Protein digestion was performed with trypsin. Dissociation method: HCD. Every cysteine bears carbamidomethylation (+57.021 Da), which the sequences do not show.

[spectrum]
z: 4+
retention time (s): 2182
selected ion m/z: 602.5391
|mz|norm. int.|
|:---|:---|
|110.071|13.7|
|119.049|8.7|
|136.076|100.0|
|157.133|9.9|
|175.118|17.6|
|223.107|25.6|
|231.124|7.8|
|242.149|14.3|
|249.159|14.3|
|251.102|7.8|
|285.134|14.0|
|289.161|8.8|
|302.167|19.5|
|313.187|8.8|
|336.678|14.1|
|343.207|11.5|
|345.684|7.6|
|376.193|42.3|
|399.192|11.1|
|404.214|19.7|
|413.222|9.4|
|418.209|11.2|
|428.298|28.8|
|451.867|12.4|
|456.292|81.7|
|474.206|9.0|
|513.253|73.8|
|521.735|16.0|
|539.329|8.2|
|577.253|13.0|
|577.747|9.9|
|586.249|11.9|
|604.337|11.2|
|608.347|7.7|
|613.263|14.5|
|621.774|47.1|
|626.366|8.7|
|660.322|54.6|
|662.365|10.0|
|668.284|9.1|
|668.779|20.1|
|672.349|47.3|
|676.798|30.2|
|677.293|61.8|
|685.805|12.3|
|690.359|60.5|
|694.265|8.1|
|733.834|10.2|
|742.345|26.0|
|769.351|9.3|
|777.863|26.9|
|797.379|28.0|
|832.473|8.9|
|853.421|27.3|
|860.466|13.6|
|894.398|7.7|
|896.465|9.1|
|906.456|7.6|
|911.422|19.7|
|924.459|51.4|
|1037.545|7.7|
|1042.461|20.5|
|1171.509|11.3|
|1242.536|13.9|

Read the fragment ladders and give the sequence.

In neutral form, the 4+ precursor at m/z 602.5391 has a mass of 2406.127 Da.

y series, read from the C-terminus, starting from water plus a proton (19.018):
y1 175.118: +156.100 = R
y2 289.161: +114.043 = N
y3 376.193: +87.032 = S
y4 513.253: +137.060 = H
y5 660.322: +147.069 = F
y6 797.379: +137.057 = H
y7 911.422: +114.043 = N
y8 1042.461: +131.039 = M
y9 1171.509: +129.048 = E
y10 1242.536: +71.027 = A
Whole peptide (MH+) minus the last y ion: 1164.60 = an unread stretch

b fragments, read from the N-terminus, starting with one proton (1.007):
b? 343.207: +342.200 = a gap that fits R + W (order open)
b? 456.292: +113.085 = L/I
b? 690.359: +234.067 = a gap that fits M(+15.99) + S (order open)
b? 853.421: +163.062 = Y
b? 924.459: +71.038 = A
b? 1037.545: +113.086 = L/I

The complement of y 1242.536 lies 128.06 from b 1037.545: Q

So far the sequence reads <gap 342.200>L<gap 234.067>YALQAEMNHFHSNR, with masses in place of the unread parts. Read L as L or I.

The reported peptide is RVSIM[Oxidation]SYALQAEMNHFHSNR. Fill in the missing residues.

342.200 = RVS (calculated 342.202)
234.067 = M[Oxidation]S (calculated 234.067)
The peptide's calculated mass is 2406.132 Da.

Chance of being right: 0.99
Interpreted peaks:
110.07	imm. H
136.08	imm. Y
175.12	y1
223.11	internal-SY-CO
242.15	internal-LQ
251.10	internal-SY
285.13	internal-HF
289.16	y2
302.17	b5²⁺
313.19	internal-ALQ
336.68	b6-H2O²⁺
343.21	b3
345.68	b6²⁺
376.19	y3
399.19	y6²⁺
418.21	b7-H2O²⁺
428.30	a4
456.29	b4
513.25	y4
521.74	y8²⁺
539.33	b5-CH4SO
577.25	y9-H2O²⁺
577.75	y9-NH3²⁺
613.26	y10-NH3²⁺
621.77	y10²⁺
660.32	y5
662.37	a6
672.35	b6-H2O
676.80	y11-H2O²⁺
677.29	y11-NH3²⁺
685.81	y11²⁺
690.36	b6
733.83	y12-NH3²⁺
742.35	y12²⁺
769.35	y13-NH3²⁺
777.86	y13²⁺
797.38	y6
853.42	b7
860.47	b8-CH4SO
894.40	y7-NH3
896.47	a8
906.46	b8-H2O
911.42	y7
924.46	b8
1037.55	b9
1042.46	y8
1171.51	y9
1242.54	y10